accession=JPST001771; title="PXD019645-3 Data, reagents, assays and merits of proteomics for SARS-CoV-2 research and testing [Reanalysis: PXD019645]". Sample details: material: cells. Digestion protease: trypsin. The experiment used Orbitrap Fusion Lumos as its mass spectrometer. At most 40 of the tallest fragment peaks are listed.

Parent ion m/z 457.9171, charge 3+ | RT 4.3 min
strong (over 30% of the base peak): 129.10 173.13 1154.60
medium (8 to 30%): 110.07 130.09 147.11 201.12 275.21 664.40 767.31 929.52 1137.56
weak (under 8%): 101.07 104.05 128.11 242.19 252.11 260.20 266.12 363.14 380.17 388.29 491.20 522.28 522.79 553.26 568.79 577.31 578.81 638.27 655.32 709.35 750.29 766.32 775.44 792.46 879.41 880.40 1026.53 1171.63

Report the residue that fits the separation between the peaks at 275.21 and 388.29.
The gap comes to 113.08. The residue that fits is leucine or isoleucine (L/I), residue mass 113.08.

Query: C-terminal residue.
K, that is, lysine.

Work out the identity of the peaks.
147.11 is y_1; 275.21 is y_2; 388.29 is y_3; 664.40 is y_5; 792.46 is y_6; 929.52 is y_7; 522.28 is y_8++; 1171.63 is y_9; 201.12 is b_2; 129.10 is y_1-H2O; 130.09 is y_1-NH3; 775.44 is y_6-NH3; 1026.53 is y_8-NH3; 1154.60 is y_9-NH3; 577.31 is y_9-H2O++; 173.13 is a_2; 242.19 is int LK; 252.11 is int NH; 266.12 is int HQ; 380.17 is int QNH; 101.07 is imm. Q; 110.07 is imm. H

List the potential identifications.
SLQNHQFELKK
Confidence in the match: 99%
Other candidates: n/a